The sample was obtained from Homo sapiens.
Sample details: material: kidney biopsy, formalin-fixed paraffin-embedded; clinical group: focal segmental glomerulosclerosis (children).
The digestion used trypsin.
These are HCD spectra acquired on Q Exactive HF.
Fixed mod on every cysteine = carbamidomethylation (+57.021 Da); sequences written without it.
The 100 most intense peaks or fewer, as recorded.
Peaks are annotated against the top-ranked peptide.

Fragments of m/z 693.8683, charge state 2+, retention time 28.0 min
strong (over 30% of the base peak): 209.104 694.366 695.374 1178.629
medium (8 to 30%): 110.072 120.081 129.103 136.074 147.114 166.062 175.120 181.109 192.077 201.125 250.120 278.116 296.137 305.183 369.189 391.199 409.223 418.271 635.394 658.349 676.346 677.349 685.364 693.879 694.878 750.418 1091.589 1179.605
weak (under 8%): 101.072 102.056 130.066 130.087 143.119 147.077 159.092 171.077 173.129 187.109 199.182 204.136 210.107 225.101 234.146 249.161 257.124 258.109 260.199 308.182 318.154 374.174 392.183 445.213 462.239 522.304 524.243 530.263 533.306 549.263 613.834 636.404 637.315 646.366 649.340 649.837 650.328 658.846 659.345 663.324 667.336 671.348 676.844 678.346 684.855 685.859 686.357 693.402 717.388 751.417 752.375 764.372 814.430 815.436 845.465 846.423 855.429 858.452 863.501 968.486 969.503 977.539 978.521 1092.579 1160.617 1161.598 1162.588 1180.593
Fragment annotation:
ion	m/z
y1	175.120
y3	409.223
y4	522.304
y5	635.394
y6	750.418
y7	863.501
y8	977.539
y9	1091.589
y10	1178.629
y11++	658.349
b2	209.104
b3	296.137
b6	637.315
b9	978.521
y10-H2O	1160.617
y10-NH3	1161.598
y11-H2O++	649.340
a2	181.109
p-H2O++	684.855
Imm-H	110.072
Imm-F	120.081
b2 iso1	210.107
y11-H2O++ iso1	649.837
y11++ iso1	658.846
y11++ iso2	659.345
y6 iso1	751.417
Rank 1: AHSNNIDIISFR, probability 99%
Calculated monoisotopic mass: 1385.7052 Da | Precursor mass error: +12.2 ppm | Matched intensity: 32% | Protein match: Alanine--glyoxylate aminotransferase 2, mitochondrial (AGXT2, Q9BYV1) | Protein's organism: Homo sapiens | Measured neutral mass: 1385.722 Da | Residues the ladder does not order: S10-F11